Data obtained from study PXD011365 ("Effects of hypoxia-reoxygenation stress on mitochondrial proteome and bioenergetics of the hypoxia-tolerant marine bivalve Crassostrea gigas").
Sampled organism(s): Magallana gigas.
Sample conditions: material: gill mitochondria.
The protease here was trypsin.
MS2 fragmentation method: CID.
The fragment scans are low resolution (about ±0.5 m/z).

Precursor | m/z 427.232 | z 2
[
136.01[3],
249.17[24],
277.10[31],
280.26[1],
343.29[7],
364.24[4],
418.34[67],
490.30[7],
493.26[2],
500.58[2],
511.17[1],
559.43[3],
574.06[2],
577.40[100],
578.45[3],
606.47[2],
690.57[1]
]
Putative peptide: YLSFPAR
Chance of being right: 0.99
Modifications: none | Chemical formula: C41H60N10O10 | Matched intensity: 95% | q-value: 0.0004 | Precursor neutral mass: 852.449 Da | Residues the ladder does not order: Y1-L2, P5-R7
Peak annotations: y5 = 577.40 | p-H2O²⁺ = 418.34 | b2 = 277.10 | a2 = 249.17 | y4 = 490.30 | y3 = 343.29 | b3 = 364.24 | y5 isotope = 578.45 | y5-H2O = 559.43 | b4-H2O = 493.26